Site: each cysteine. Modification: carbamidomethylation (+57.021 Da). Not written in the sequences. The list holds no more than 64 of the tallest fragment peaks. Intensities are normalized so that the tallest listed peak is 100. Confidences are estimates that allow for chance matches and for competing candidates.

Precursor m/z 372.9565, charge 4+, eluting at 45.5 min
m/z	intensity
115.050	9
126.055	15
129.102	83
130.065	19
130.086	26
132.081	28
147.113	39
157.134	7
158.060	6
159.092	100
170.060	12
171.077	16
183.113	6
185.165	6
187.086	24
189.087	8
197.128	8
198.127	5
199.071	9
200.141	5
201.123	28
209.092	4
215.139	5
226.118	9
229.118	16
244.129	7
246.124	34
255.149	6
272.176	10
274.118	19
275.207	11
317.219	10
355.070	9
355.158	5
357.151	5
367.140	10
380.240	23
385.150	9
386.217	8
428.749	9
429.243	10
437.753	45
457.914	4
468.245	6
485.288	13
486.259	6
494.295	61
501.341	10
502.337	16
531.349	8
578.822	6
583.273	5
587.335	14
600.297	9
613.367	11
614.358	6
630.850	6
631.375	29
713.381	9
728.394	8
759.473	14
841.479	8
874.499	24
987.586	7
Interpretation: VESWLDKENLKK - 99%
Chemical formula: C67H109N17O21
Matched intensity: 66%
From protein: Sialic acid-specific 9-O-acetylesterase (PBR_0354, D8DY05)
Location: 207-218
Measured neutral mass: 1487.797 Da
Interpreted peaks:
* 147.113 = y_1
* 275.207 = y_2
* 502.337 = y_4
* 631.375 = y_5
* 759.473 = y_6
* 380.240 = y_6²⁺
* 874.499 = y_7
* 437.753 = y_7²⁺
* 987.586 = y_8
* 494.295 = y_8²⁺
* 587.335 = y_9²⁺
* 630.850 = y_10²⁺
* 229.118 = b_2
* 129.102 = y_1-H2O
* 130.086 = y_1-NH3
* 613.367 = y_5-H2O
* 428.749 = y_7-H2O²⁺
* 429.243 = y_7-NH3²⁺
* 485.288 = y_8-H2O²⁺
* 578.822 = y_9-NH3²⁺
* 201.123 = a_2
* 244.129 = int(DK)
* 246.124 = int(SW-CO)
* 274.118 = int(SW)
* 486.259 = int(LDKE)
* 159.092 = imm. W

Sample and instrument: Sampled organism(s): Segatella baroniae B14. Peptides were generated by digestion with trypsin. The peptide ions were fragmented by HCD; the mass spectrometer was Q Exactive HF.